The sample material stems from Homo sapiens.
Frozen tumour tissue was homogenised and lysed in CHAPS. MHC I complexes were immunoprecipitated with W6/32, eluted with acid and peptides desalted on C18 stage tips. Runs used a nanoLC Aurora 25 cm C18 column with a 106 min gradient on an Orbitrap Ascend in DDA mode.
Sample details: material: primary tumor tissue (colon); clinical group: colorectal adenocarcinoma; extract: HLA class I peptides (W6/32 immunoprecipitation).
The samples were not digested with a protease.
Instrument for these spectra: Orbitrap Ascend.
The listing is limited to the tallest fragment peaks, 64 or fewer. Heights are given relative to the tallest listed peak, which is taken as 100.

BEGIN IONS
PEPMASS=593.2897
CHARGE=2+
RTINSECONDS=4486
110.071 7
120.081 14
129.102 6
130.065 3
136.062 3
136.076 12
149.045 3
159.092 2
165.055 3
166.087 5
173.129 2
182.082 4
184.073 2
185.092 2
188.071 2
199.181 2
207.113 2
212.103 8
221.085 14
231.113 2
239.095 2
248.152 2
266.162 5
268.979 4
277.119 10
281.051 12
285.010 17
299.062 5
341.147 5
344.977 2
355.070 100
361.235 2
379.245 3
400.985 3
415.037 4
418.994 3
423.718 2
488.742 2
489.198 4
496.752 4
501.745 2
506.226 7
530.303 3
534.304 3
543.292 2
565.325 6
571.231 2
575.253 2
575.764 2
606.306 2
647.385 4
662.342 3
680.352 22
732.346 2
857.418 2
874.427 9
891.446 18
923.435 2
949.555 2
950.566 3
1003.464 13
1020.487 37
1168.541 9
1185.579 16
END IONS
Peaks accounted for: [(166.087, "y1"), (506.226, "y4"), (266.162, "b2"), (379.245, "b3"), (565.325, "b4"), (680.352, "b5"), (891.446, "b7"), (1020.487, "b8"), (277.119, "y2-18"), (489.198, "y4-17"), (248.152, "b2-18"), (361.235, "b3-18"), (662.342, "b5-18"), (874.427, "b7-17"), (1003.464, "b8-17"), (501.745, "b8-18^2"), (341.147, "PNE internal"), (543.292, "KLWD internal"), (110.071, "immonium H"), (120.081, "immonium F"), (159.092, "immonium W")]
Interpretation: HKLWDPNEF, very strong
Modifications: none
Calculated mass: 1184.5615 Da
From protein: Protein EFR3 homolog A (EFR3A, Q14156)
Organism: Homo sapiens